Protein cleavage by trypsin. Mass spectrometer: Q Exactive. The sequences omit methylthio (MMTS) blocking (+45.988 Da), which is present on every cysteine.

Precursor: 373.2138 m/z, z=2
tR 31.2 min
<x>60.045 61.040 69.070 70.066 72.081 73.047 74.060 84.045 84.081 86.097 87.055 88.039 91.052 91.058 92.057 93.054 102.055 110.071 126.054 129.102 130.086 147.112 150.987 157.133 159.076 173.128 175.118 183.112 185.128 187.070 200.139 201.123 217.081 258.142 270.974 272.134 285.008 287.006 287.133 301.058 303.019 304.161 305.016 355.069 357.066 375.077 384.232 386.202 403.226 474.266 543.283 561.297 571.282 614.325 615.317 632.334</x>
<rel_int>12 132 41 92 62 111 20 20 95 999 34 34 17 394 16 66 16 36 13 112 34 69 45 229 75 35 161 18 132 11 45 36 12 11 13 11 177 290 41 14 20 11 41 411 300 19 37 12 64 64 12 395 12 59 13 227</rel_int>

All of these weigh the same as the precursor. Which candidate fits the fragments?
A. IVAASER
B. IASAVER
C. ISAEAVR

B, namely IASAVER.

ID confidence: high
Peak labels:
60.045: imm S
72.081: imm V
84.045: imm E-H2O
86.097: imm L/I
102.055: imm E
157.133: a2
159.076: internal AS
175.118: y1
185.128: b2
258.142: internal SAV
287.133: y2-NH3
304.161: y2
386.202: y3-NH3
403.226: y3
474.266: y4
543.283: y5-H2O
561.297: y5
614.325: y6-H2O
632.334: y6